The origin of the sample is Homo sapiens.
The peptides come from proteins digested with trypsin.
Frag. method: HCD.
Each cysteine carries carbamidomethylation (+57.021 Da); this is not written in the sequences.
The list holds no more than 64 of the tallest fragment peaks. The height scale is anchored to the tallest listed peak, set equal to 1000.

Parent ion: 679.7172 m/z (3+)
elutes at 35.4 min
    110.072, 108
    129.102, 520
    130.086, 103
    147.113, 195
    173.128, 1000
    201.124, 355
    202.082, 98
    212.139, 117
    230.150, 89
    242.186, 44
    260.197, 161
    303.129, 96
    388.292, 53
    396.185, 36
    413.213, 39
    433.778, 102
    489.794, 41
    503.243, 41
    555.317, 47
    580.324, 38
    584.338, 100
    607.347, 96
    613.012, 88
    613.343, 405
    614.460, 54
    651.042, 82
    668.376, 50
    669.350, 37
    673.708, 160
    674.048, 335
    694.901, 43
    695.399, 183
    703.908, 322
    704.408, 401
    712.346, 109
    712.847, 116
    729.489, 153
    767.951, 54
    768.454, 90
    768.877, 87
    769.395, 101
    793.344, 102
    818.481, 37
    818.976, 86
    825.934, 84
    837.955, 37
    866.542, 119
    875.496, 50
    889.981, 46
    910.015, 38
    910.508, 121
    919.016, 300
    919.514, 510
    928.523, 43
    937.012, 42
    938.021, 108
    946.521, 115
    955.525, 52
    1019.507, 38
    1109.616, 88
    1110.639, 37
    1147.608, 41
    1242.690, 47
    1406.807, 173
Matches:
#1 SLSNTKPTVNEHDLLKLK | 0.99
Modifications: none | Molecular formula: C89H153N25O29 | Matched intensity: 79% | Bonds covered: 13 of 17 | From protein: Vacuolar protein sorting-associated protein 4B (VPS4B, O75351) | Order not fixed by the main ion series: S1-L2, P7-V9, N10-E11
Marked peaks: 110.072 immonium H, 129.102 y1-H2O, 130.086 y1-NH3, 147.113 y1, 173.128 a2, 201.124 b2, 202.082 internal-SN, 212.139 internal-TK-H2O, 230.150 internal-TK, 242.186 y2-H2O, 260.197 y2, 303.129 internal-SNT, 388.292 y3, 433.778 y7²⁺, 489.794 y8-NH3²⁺, 503.243 b5, 555.317 y9²⁺, 613.012 y16³⁺, 614.460 y5, 673.708 parent-H2O³⁺, 674.048 parent-NH3³⁺, 694.901 y12-H2O²⁺, 695.399 y12-NH3²⁺, 703.908 y12²⁺, 704.408 y12²⁺ isotope, 712.346 b13²⁺, 712.847 b13²⁺ isotope, 729.489 y6, 767.951 y13²⁺, 768.454 y13²⁺ isotope, 768.877 b14²⁺, 818.481 y14²⁺, 866.542 y7, 875.496 y15²⁺, 910.015 y16-H2O²⁺, 910.508 b9-H2O, 919.016 y16²⁺, 919.514 y16²⁺ isotope, 928.523 b9, 937.012 b17-H2O²⁺, 1109.616 y9, 1406.807 y12